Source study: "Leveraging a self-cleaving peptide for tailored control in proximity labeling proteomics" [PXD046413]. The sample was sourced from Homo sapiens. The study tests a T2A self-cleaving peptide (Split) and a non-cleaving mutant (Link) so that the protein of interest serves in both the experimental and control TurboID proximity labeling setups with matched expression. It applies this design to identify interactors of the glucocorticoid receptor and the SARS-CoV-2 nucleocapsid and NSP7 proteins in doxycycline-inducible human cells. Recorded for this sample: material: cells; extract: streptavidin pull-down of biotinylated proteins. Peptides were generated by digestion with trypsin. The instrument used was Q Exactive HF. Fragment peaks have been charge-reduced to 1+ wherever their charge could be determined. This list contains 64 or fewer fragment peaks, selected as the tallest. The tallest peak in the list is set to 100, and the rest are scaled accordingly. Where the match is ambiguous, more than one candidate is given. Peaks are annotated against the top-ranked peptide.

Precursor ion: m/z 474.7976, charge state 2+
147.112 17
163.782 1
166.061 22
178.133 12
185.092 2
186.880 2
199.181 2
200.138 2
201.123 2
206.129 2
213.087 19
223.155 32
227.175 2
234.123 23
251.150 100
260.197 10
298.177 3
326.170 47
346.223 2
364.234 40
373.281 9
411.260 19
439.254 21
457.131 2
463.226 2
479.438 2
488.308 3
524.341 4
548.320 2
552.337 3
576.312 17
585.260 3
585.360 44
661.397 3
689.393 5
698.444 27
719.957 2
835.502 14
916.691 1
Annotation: y1 (147.112), y2 (260.197), y3 (373.281), b5 (576.312), b6 (689.393), a5 (548.320), a6 (661.397)
Top candidate: DKKGFIIK
Estimated confidence: fairly confident
Alternatives: none
Modifications: none | Chemical formula: C45H77N11O11 | Monoisotopic mass: 947.5804 Da | Mass error: +0.3 ppm | Explained intensity: 12% | Cleavages seen: 3 of 7 | Residues whose order the peaks leave open: D1-F5